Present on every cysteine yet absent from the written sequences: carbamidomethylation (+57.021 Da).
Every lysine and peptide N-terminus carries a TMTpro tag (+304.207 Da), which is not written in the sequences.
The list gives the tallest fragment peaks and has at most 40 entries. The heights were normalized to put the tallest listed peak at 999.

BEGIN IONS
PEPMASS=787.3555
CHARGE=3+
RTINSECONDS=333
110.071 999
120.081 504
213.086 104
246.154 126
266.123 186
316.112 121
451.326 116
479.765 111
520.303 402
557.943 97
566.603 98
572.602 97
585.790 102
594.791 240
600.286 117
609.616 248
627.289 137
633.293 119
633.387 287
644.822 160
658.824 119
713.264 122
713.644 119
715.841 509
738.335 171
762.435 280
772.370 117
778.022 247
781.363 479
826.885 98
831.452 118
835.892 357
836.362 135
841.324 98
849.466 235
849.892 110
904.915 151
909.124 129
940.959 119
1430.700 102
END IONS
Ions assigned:
- b2 +SQ, 520.303
- b3 +L, 633.387
- b4 +E, 762.435
- b5 +S, 849.466
- b8 2+ +HSD, 594.791
- b9 2+ +Q, 658.824
- b10 +N, 1430.700
- b10 2+, 715.841
- b11 2+ +M, 781.363
- b12 2+ +H, 849.892
- b5-H2O, 831.452
- b8-H2O 2+, 585.790
- b11-H2O 2+, 772.370
- b13-H2O 2+, 904.915
- int HQ, 266.123
- Imm-H, 110.071
Suggested sequence: SQLESHSDQNMHQAEEW
Posterior probability: 0.99
Modifications: only the fixed ones; Calculated mass: 2359.0460 Da; Precursor mass error: -0.6 ppm; Share of listed intensity explained: 54%; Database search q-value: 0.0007; From protein: Neurofilament medium polypeptide (NEFM, P07197); Residues: 275-291; Specificity: one end was not made by the enzyme; Residues the ladder does not order: S1-Q2, H6-D8, Q13-W17

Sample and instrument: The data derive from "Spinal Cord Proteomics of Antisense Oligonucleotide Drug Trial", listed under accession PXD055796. The sample comes from Homo sapiens. The sample: run type: fraction series; material: spinal cord tissue; extract: high-pH reversed-phase peptide fraction; fraction: 60. The proteins had been digested by trypsin. Spectra were acquired by HCD fragmentation; the instrument was Orbitrap Astral.